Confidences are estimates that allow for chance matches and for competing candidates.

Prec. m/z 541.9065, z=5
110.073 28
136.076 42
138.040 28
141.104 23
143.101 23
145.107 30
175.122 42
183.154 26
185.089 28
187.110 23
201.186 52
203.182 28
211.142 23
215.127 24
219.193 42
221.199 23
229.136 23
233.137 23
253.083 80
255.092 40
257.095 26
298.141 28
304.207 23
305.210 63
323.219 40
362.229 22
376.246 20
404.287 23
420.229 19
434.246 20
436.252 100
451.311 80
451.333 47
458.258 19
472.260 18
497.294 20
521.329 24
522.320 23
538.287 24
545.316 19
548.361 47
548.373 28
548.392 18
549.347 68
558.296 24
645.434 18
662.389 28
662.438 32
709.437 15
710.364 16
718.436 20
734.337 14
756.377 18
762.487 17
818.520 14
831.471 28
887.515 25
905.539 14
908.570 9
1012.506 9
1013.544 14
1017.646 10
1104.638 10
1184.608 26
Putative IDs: {"(itraq8)-MIIVGSITGNTNTLAGNVPPK(itraq8)": 0.90}
Modifications: an iTRAQ 8-plex tag on the N-terminus and an iTRAQ 8-plex tag on K21 | Molecular formula: C105[13C]14H205N31[15N]2O35S | Mass error: -16.5 ppm | Share of listed intensity explained: 23% | Bond coverage: 8 of 20 | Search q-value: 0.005 | Protein: NADPH-protochlorophyllide oxidoreductase (Ahy_B03g066384, A0A445A3V0) | Location: 221-241 | Species: Arachis hypogaea | Observed mass: 2704.496 Da
Fragment annotation: 323.22 y3^2+; 436.25 b1; 451.31 y1; 548.37 y2; 549.35 b2; 645.43 y3; 662.44 b3; 818.52 b5; 887.52 b6-H2O; 905.54 b6

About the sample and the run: Sample from Arachis hypogaea. Conditions of this sample: run type: fraction series; material: shell; extract: high-pH reversed-phase peptide fraction; itraq channels: mixed treatment conditions. The proteins underwent trypsin digestion. The mass spectrometer was TripleTOF 5600.